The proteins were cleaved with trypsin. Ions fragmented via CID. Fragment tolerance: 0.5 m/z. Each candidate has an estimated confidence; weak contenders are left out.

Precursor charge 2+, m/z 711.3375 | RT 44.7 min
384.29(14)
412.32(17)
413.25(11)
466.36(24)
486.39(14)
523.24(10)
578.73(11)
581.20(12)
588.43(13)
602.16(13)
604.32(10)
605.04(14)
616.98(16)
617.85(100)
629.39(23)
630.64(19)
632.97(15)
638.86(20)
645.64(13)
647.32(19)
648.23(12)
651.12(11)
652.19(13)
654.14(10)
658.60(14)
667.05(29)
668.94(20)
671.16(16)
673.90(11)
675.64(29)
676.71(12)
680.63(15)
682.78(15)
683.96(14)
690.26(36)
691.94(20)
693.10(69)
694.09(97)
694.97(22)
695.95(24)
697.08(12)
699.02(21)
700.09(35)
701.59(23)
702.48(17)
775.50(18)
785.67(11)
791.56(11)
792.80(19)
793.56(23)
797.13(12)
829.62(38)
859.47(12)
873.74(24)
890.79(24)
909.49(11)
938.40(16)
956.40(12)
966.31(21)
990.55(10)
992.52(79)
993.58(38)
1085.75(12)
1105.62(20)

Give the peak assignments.
b5-H2O	412.32
y4	466.36
y5	629.39
y7	829.62
y8	992.52
y8 isotope	993.58
y9	1105.62

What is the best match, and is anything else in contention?
1. SGATIYEAYGAYR, 99%

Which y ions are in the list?
y4, y5, y7, y8 and y9.